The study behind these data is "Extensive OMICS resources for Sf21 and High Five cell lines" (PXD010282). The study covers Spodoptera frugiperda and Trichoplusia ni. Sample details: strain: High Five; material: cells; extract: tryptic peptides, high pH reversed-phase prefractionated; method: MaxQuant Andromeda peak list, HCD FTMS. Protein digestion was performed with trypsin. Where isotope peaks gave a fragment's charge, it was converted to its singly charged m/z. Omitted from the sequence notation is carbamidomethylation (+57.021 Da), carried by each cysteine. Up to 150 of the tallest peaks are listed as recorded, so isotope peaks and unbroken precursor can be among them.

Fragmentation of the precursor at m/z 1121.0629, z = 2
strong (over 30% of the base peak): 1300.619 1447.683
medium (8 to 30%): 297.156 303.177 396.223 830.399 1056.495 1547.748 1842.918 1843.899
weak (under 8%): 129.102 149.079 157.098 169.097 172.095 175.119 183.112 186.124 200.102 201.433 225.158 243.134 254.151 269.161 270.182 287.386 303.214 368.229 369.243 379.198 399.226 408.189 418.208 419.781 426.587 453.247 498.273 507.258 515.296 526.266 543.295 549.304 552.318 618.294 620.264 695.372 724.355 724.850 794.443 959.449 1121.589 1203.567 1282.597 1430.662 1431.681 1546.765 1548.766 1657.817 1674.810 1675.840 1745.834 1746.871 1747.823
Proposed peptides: {"GVLEPAQVFPFPEPLSDDQR": 0.99}
Formula: C102H153N25O32 | Monoisotopic mass: 2240.1113 Da | Precursor mass error: -0.0 ppm | Share of listed intensity explained: 85% | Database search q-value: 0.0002 | Protein's organism: Trichoplusia ni | Order taken from the database: G1-V2, P14-L15, S16-D17
Peak assignments:
| m/z | ion |
|---|---|
| 129.10 | a2 |
| 157.10 | b2 |
| 169.10 | int. PA |
| 175.12 | y1 |
| 200.10 | int. AQ |
| 243.13 | int. LE |
| 270.18 | b3 |
| 297.16 | int. PAQ |
| 303.18 | y2 |
| 396.22 | int. PAQV |
| 399.23 | b4 |
| 418.21 | y3 |
| 543.30 | int. PAQVF |
| 549.30 | b6-H2O |
| 620.26 | y5 |
| 695.37 | b7 |
| 724.36 | y12²⁺ |
| 794.44 | b8 |
| 830.40 | y7 |
| 959.45 | y8 |
| 1056.50 | y9 |
| 1203.57 | y10 |
| 1282.60 | y11-H2O |
| 1300.62 | y11 |
| 1430.66 | y12-NH3 |
| 1447.68 | y12 |
| 1546.77 | y13 |
| 1657.82 | y14-NH3 |
| 1674.81 | y14 |
| 1745.83 | y15 |
| 1842.92 | y16 |